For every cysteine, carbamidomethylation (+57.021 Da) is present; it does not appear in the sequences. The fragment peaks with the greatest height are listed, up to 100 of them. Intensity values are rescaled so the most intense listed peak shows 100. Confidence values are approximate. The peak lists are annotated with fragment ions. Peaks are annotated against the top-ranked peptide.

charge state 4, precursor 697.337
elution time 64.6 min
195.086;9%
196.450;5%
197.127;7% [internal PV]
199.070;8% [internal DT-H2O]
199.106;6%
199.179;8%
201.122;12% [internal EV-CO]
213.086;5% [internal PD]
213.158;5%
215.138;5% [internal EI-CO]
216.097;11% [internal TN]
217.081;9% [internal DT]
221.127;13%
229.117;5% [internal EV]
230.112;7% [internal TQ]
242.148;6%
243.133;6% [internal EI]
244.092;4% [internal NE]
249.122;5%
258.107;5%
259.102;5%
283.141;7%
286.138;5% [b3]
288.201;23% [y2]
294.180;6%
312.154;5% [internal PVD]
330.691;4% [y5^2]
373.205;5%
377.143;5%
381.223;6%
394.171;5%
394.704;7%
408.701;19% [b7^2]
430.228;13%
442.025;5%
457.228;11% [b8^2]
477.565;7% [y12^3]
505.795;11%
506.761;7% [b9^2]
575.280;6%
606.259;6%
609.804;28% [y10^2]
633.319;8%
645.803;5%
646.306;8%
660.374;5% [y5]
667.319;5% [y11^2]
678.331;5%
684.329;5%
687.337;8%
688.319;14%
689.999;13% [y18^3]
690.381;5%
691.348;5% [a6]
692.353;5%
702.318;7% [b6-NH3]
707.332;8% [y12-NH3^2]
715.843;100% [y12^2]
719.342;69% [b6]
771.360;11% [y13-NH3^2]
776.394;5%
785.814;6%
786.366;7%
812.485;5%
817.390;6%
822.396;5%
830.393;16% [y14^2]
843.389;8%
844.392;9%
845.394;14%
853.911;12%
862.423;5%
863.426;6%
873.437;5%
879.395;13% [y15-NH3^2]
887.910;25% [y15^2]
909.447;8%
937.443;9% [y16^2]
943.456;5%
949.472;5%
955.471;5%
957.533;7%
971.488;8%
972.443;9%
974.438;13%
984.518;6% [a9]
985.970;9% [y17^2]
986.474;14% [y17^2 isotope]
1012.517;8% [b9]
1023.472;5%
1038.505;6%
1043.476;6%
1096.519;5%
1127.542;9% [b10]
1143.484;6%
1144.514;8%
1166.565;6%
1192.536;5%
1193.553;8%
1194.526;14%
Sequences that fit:
1) LGDRYNPPVDTQPDTNEVDRSEIR - strong, 90%
PTMs: none
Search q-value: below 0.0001
Protein: DDB1- and CUL4-associated factor 11 (DCAF11, A0A671VPV0)
Position in protein: 112-135
Measured neutral mass: 2785.319 Da
Order not shown by the fragments: L1-D3, R4-N6, T11-Q12, T15-D19, R20-E22, I23-R24
Likely interfering peptide: SNGYEEAYSTFK/2 at m/z 698.31, with b3 259.102, y2 294.180, y7 845.394, y8 974.438, y10 1194.526

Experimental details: Derived from Sparus aurata. Sample conditions: material: skin mucus; treatment: hypoxia. The proteins had been digested by trypsin. These spectra were measured on Q Exactive.